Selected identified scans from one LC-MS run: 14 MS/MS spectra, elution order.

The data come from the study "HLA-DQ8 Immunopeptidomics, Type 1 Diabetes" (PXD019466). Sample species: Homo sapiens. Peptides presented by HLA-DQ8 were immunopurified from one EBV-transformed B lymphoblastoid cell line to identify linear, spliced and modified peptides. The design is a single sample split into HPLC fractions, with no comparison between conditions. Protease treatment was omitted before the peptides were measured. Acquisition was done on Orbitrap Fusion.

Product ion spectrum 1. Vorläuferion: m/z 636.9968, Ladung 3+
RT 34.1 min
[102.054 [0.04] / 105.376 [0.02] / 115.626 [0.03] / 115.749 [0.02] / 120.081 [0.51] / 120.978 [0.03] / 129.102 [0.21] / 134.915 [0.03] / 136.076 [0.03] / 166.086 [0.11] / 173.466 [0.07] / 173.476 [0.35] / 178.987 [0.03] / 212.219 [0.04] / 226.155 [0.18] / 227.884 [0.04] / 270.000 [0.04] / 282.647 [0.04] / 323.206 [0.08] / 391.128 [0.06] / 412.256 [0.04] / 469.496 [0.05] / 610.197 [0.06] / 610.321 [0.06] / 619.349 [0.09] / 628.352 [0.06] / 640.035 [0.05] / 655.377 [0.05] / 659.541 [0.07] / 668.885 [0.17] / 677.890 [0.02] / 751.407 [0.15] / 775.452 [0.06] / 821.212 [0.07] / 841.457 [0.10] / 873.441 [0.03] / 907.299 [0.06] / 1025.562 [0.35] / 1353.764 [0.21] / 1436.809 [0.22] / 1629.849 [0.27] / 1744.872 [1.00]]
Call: KPKATEEQLKTVM[+15.9949]ENF (fairly confident, 90%)
Calculated monoisotopic mass: 1907.9663 Da
Bond coverage: 6 of 15
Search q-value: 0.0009
Neutral mass: 1907.969 Da
Fragment matches: immonium E = 102.054, immonium F = 120.081, y(1) = 166.086, b(2) = 226.155, M[+15.9949]EN internal = 391.128, b(6) = 655.377, b(9) = 1025.562, b(12) = 1353.764, b(13)-CH4SO = 1436.809, b(14) = 1629.849

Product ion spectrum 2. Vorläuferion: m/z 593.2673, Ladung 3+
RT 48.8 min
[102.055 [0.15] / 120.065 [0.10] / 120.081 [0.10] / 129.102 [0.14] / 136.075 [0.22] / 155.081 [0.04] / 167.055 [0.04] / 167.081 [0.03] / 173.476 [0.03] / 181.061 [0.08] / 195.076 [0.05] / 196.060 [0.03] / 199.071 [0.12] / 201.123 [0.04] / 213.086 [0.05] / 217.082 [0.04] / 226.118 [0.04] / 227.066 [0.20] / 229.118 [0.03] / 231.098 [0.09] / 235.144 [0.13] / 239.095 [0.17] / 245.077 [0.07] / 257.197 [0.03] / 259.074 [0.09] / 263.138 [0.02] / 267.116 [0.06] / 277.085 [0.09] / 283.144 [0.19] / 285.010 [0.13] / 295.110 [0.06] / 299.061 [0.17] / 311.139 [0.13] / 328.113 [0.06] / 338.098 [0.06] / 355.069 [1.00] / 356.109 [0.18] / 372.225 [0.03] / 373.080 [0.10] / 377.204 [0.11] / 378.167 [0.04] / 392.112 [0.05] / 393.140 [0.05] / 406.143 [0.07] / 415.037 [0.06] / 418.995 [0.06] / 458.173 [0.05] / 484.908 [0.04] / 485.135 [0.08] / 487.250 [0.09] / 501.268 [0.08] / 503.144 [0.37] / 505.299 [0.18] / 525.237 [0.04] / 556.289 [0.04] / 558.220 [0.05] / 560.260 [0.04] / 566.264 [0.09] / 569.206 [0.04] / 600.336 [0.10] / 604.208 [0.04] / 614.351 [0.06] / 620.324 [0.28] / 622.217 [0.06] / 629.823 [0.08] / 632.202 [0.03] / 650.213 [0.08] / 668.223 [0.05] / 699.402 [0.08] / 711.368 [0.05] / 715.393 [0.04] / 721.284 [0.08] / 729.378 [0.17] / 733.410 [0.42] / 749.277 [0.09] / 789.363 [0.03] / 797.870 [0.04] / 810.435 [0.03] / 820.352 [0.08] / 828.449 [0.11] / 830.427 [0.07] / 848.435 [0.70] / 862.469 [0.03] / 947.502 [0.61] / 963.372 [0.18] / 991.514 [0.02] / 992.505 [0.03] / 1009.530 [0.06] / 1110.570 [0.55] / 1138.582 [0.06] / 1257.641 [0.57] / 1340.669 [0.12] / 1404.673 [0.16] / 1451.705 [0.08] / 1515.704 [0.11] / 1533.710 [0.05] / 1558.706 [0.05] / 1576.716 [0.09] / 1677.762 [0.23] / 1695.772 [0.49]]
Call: EDEM[+15.9949]FYVDLDKKET (confident, 99%)
Calculated monoisotopic mass: 1776.7764 Da
Bond coverage: 11 of 13
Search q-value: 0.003
Neutral mass: 1776.780 Da
Fragment matches: a(1) = 102.055, y(1) = 120.065, immonium F = 120.081, immonium Y = 136.075, DL-CO internal = 201.123, a(2) = 217.082, b(2)-H2O = 227.066, DL internal = 229.118, y(2)-H2O = 231.098, YV-CO internal = 235.144, b(2) = 245.077, KK internal = 257.197, EM[+15.9949]-H2O internal = 259.074, YV internal = 263.138, M[+15.9949]F-CO internal = 267.116, EM[+15.9949] internal = 277.085, FY-CO internal = 283.144, M[+15.9949]F internal = 295.110, FY internal = 311.139, b(3)-H2O = 356.109, DKK internal = 372.225, y(3) = 377.204, YVD internal = 378.167, DEM[+15.9949] internal = 392.112, M[+15.9949]FY internal = 458.173, DKKE internal = 501.268, b(4)-H2O = 503.144, y(4) = 505.299, FYVD internal = 525.237, y(5) = 620.324, b(5)-H2O = 650.213, b(5) = 668.223, y(6)-H2O = 715.393, y(6) = 733.410, y(7)-H2O = 830.427, y(7) = 848.435, y(8) = 947.502, y(9) = 1110.570, y(10) = 1257.641, y(11)-CH4SO = 1340.669, y(11) = 1404.673, y(12)-H2O = 1515.704, y(12) = 1533.710

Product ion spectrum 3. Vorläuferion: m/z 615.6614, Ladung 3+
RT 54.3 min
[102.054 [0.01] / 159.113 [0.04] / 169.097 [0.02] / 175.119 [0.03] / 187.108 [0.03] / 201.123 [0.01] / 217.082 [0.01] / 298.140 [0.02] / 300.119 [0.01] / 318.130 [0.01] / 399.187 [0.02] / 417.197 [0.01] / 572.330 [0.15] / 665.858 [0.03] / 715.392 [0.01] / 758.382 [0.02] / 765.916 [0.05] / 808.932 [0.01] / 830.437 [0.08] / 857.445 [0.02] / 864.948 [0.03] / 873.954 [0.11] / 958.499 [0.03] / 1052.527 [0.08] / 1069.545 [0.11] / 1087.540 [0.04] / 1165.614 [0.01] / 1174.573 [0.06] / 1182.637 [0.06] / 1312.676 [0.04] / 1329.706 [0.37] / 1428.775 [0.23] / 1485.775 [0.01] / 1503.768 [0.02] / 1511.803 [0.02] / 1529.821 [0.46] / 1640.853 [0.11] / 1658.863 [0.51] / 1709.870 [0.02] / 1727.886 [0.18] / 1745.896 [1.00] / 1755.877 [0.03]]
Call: VSETVFLPREDHLFR (confident, 99%)
Calculated monoisotopic mass: 1843.9581 Da
Bond coverage: 9 of 14
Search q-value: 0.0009
Neutral mass: 1843.962 Da
Fragment matches: immonium E = 102.054, a(2) = 159.113, b(2)-H2O = 169.097, y(1) = 175.119, b(2) = 187.108, TV internal = 201.123, SE internal = 217.082, b(3)-H2O = 298.140, SET-H2O internal = 300.119, SET internal = 318.130, b(4)-H2O = 399.187, b(4) = 417.197, y(4) = 572.330, y(8)-NH3 = 1052.527, y(8) = 1069.545, y(9)-NH3 = 1165.614, y(9) = 1182.637, y(10)-NH3 = 1312.676, y(10) = 1329.706, y(11) = 1428.775, y(12)-H2O = 1511.803, y(12) = 1529.821, y(13)-H2O = 1640.853, y(13) = 1658.863, y(14)-H2O = 1727.886, y(14) = 1745.896

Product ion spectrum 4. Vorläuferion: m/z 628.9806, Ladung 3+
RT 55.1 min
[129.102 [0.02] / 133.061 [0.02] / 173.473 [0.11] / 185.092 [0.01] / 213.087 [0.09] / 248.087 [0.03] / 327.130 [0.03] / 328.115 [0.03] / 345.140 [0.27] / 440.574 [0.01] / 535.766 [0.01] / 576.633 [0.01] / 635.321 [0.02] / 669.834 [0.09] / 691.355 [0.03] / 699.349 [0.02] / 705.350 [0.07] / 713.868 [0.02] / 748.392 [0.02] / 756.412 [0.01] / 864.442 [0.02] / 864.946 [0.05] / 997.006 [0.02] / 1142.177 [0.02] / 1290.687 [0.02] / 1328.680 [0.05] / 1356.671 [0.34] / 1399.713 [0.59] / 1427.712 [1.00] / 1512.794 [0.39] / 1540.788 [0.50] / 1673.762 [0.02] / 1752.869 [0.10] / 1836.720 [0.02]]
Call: RPGREYFYISSAIPDN (fairly confident, 90%)
Calculated monoisotopic mass: 1883.9166 Da
Bond coverage: 6 of 15
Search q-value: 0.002
Neutral mass: 1883.920 Da
Fragment matches: y(1) = 133.061, PD-CO internal = 185.092, PD internal = 213.087, y(2) = 248.087, y(3)-H2O = 327.130, y(3)-NH3 = 328.115, y(3) = 345.140, b(10) 2+ = 635.321, b(11)-H2O 2+ = 669.834, b(12)-H2O 2+ = 705.350, a(11) = 1328.680, b(11) = 1356.671, a(12) = 1399.713, b(12) = 1427.712, a(13) = 1512.794, b(13) = 1540.788, b(15) = 1752.869

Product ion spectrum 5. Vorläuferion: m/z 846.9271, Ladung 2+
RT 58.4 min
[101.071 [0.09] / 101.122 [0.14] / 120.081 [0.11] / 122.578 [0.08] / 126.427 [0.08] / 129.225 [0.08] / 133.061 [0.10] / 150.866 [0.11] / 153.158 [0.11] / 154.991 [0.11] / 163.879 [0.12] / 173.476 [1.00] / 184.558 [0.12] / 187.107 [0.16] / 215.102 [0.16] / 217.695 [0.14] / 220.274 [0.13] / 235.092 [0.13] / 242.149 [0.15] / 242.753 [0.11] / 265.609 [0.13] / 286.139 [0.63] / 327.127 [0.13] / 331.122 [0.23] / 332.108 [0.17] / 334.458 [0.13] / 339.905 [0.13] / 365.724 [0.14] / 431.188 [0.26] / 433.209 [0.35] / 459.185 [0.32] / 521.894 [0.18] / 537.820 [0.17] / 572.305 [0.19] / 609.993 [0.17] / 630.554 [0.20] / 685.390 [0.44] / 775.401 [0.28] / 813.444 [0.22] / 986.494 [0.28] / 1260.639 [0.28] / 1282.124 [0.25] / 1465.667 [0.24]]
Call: DVAFVKDQTVIQNTD (fairly confident, 90%)
Calculated monoisotopic mass: 1691.8366 Da
Bond coverage: 5 of 14
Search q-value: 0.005
Neutral mass: 1691.840 Da
Fragment matches: immonium Q = 101.071, immonium F = 120.081, a(2) = 187.107, b(2) = 215.102, y(2) = 235.092, b(3) = 286.139, y(3)-H2O = 331.122, y(3)-NH3 = 332.108, b(4) = 433.209, y(4)-H2O = 459.185, b(7) = 775.401, b(9)-H2O = 986.494, y(11) = 1260.639

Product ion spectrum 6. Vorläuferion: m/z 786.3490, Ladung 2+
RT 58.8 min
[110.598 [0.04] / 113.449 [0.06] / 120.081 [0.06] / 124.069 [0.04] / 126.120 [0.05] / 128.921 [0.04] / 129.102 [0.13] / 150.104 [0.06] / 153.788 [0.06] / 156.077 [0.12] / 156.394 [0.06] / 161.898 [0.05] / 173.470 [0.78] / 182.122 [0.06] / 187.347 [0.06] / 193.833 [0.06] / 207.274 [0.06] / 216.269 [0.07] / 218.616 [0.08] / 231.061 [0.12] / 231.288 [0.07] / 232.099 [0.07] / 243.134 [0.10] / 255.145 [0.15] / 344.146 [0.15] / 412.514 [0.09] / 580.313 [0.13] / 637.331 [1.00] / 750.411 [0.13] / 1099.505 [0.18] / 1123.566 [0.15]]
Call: DDLEDSM[+15.9949]IGPEVVH (confident, 99%)
Calculated monoisotopic mass: 1570.6821 Da
Bond coverage: 8 of 13
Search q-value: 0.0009
Neutral mass: 1570.683 Da
Fragment matches: y(1) = 156.077, b(2) = 231.061, LE internal = 243.134, y(2) = 255.145, b(3) = 344.146, y(5) = 580.313, y(6) = 637.331, y(7) = 750.411, y(10) = 1099.505

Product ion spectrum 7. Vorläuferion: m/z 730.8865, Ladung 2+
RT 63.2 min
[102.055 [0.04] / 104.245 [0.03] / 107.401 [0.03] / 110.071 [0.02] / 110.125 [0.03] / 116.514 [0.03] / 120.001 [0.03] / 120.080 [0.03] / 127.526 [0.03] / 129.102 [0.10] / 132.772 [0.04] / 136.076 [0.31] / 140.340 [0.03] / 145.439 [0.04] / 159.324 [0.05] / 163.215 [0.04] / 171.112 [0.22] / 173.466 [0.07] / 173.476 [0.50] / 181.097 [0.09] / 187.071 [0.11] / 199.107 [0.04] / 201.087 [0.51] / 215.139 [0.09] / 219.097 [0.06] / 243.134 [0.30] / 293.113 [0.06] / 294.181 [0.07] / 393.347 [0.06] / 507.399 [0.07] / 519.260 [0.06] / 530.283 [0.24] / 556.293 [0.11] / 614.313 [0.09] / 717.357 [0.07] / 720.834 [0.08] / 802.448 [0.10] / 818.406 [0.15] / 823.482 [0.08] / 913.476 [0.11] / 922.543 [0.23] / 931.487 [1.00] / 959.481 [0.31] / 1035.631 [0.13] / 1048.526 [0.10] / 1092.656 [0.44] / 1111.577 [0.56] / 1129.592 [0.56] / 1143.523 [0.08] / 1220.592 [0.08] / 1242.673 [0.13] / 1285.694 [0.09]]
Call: IGLEGKGFEPTLEA (fairly confident, 90%)
Calculated monoisotopic mass: 1459.7559 Da
Bond coverage: 6 of 13
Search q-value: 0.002
Neutral mass: 1459.758 Da
Fragment matches: immonium E = 102.055, immonium F = 120.080, b(2) = 171.112, PT-H2O internal = 181.097, EG internal = 187.071, PT internal = 199.107, y(2)-H2O = 201.087, TL internal = 215.139, y(2) = 219.097, LE internal = 243.134, y(5) = 530.283, b(11)-H2O 2+ = 556.293, b(8) = 802.448, b(9)-H2O = 913.476, b(9) = 931.487, y(10) = 1048.526, b(11)-H2O = 1111.577, b(11) = 1129.592, b(12) = 1242.673

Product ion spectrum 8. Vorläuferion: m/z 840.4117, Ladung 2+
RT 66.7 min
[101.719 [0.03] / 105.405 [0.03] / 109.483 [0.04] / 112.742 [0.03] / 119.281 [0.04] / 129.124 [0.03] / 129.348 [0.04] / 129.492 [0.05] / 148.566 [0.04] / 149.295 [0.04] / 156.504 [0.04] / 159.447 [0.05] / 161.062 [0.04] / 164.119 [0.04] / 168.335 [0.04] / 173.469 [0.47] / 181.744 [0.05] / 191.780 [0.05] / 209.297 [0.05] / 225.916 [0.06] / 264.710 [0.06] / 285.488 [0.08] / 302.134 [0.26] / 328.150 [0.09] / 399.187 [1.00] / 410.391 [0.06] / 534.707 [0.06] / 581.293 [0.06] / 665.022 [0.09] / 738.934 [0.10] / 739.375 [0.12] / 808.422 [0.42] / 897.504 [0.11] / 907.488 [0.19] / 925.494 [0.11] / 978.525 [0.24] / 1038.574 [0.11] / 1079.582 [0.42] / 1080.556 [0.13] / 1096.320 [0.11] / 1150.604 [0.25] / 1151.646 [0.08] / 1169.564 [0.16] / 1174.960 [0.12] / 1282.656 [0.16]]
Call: SDPTEATAVGAVEASFK (fairly confident, 90%)
Calculated monoisotopic mass: 1678.8050 Da
Bond coverage: 7 of 16
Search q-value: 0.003
Neutral mass: 1678.809 Da
Fragment matches: TEA internal = 302.134, PTE internal = 328.150, PTEA internal = 399.187, y(5) = 581.293, y(15) 2+ = 739.375, y(8) = 808.422, y(9) = 907.488, y(10) = 978.525, y(11) = 1079.582, y(12) = 1150.604

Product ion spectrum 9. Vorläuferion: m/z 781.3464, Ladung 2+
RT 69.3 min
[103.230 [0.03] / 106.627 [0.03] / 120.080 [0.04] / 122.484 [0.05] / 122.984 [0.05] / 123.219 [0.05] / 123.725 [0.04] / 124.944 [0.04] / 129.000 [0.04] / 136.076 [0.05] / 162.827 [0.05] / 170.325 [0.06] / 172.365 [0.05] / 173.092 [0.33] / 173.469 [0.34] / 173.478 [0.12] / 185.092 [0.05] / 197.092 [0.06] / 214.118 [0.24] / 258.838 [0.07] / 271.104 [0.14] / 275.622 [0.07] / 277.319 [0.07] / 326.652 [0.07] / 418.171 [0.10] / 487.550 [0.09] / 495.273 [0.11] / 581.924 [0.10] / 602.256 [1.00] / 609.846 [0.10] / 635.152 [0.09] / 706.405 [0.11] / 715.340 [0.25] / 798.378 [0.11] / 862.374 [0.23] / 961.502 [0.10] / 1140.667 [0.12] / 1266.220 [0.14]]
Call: VNEDEIM[+15.9949]LPSFHD (confident, 99%)
Calculated monoisotopic mass: 1560.6766 Da
Bond coverage: 6 of 12
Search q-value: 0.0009
Neutral mass: 1560.678 Da
Fragment matches: immonium F = 120.080, PS internal = 185.092, b(2)-NH3 = 197.092, b(2) = 214.118, y(2) = 271.104, y(3) = 418.171, y(5) = 602.256, y(6) = 715.340, y(7)-CH4SO = 798.378, y(7) = 862.374

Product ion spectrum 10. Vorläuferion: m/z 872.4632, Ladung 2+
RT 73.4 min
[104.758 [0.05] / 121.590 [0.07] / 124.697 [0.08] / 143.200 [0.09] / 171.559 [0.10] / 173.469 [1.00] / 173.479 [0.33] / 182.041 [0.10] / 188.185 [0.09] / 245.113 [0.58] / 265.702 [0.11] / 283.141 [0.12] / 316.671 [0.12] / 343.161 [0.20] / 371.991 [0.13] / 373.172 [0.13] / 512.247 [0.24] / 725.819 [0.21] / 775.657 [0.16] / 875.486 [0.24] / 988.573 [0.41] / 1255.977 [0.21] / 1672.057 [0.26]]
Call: ELLDKYLIPNATQPE (fairly confident, 90%)
Calculated monoisotopic mass: 1742.9091 Da
Bond coverage: 4 of 14
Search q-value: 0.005
Neutral mass: 1742.912 Da
Fragment matches: y(2) = 245.113, PNA internal = 283.141, y(3) = 373.172, PNATQ internal = 512.247, b(7) = 875.486, b(8) = 988.573

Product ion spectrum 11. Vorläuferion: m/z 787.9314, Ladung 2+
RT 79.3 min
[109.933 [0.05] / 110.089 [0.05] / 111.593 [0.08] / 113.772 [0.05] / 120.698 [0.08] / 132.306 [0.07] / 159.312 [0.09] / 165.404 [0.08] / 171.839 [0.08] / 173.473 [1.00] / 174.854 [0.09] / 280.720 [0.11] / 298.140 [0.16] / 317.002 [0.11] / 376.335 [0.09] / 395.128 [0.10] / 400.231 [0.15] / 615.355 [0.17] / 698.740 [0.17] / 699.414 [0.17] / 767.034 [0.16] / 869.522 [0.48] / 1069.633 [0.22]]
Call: [-17.0265]-QPPEASIAVVSIPRQ (fairly confident, 90%)
Calculated monoisotopic mass: 1573.8464 Da
Bond coverage: 4 of 14
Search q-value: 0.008
Neutral mass: 1573.848 Da
Fragment matches: PEA internal = 298.140, y(3) = 400.231, y(6) = 699.414, y(8) = 869.522, y(10) = 1069.633

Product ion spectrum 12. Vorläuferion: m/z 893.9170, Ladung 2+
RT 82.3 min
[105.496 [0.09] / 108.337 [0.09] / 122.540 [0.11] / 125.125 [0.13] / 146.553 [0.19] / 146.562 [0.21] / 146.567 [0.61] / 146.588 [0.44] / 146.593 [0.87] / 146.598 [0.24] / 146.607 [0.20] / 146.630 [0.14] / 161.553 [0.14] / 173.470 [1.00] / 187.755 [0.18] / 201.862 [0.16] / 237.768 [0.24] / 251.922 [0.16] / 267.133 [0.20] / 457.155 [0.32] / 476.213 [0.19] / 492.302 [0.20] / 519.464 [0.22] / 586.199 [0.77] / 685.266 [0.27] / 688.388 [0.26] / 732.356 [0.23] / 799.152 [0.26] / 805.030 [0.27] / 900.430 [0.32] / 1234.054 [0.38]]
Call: [-17.0265]-QSEEEVVEGEKEVEAL (fairly confident, 90%)
Calculated monoisotopic mass: 1785.8156 Da
Bond coverage: 4 of 15
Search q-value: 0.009
Neutral mass: 1785.819 Da
Fragment matches: b(4) = 457.155, b(5) = 586.199, b(6) = 685.266, y(6) = 688.388

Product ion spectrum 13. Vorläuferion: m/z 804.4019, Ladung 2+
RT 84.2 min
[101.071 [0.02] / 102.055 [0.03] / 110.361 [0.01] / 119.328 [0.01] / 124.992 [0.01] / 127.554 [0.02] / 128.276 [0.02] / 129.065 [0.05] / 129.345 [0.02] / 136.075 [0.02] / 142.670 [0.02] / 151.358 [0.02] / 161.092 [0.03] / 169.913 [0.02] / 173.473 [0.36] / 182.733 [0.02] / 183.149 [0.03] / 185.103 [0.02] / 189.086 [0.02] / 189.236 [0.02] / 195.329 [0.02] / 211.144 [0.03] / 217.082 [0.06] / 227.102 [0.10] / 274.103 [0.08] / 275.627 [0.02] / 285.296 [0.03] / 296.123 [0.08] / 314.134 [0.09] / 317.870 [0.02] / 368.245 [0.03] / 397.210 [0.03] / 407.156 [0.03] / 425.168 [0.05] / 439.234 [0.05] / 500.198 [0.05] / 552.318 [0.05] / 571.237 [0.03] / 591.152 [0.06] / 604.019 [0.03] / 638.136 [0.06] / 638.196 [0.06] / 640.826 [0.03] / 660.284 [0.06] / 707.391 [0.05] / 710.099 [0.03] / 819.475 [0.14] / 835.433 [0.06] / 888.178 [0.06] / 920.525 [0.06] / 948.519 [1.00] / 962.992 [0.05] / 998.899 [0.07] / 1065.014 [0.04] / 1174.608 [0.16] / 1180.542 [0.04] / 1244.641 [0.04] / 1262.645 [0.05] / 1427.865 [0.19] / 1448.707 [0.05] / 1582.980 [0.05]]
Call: LPPPFPGLEPESEGAA (fairly confident, 90%)
Calculated monoisotopic mass: 1606.7879 Da
Bond coverage: 6 of 15
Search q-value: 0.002
Neutral mass: 1606.789 Da
Fragment matches: immonium E = 102.055, y(2) = 161.092, a(2) = 183.149, b(2) = 211.144, SEG internal = 274.103, PES-H2O internal = 296.123, PES internal = 314.134, PGLE internal = 397.210, PPPF internal = 439.234, PESEG internal = 500.198, b(5) = 552.318, PESEGA internal = 571.237, y(7) = 660.284, b(8) = 819.475, a(9) = 920.525, b(9) = 948.519, b(11) = 1174.608

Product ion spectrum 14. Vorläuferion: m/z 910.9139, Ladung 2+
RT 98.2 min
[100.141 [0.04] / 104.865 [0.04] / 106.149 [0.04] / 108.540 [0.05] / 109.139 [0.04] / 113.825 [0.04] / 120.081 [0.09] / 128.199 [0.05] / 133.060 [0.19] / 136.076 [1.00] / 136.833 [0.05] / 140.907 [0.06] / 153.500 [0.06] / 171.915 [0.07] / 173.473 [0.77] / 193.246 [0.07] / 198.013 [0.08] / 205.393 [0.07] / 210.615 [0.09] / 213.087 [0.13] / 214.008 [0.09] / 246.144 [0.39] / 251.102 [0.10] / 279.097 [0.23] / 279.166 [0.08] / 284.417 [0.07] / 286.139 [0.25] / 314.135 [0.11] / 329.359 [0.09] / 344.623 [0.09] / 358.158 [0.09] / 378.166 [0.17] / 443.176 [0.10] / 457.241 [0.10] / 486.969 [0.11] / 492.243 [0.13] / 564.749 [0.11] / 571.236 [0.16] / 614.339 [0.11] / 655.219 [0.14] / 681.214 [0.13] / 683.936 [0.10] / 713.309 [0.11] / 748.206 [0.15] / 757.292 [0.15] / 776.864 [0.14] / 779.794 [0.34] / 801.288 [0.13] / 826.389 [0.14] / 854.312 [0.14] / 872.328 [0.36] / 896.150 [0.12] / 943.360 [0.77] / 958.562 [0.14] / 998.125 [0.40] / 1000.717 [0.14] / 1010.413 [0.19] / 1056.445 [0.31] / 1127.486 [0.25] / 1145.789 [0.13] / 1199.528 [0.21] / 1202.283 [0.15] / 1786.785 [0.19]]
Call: DDPDTEQAALAAVDYIN (fairly confident, 90%)
Calculated monoisotopic mass: 1819.8112 Da
Bond coverage: 7 of 16
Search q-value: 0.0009
Neutral mass: 1819.813 Da
Fragment matches: y(1) = 133.060, immonium Y = 136.076, y(2) = 246.144, AVD internal = 286.139, PDT internal = 314.135, VDY internal = 378.166, PDTE internal = 443.176, PDTEQ internal = 571.236, b(6)-H2O = 655.219, b(7) = 801.288, b(8)-H2O = 854.312, b(8) = 872.328, b(9) = 943.360, b(10) = 1056.445, b(11) = 1127.486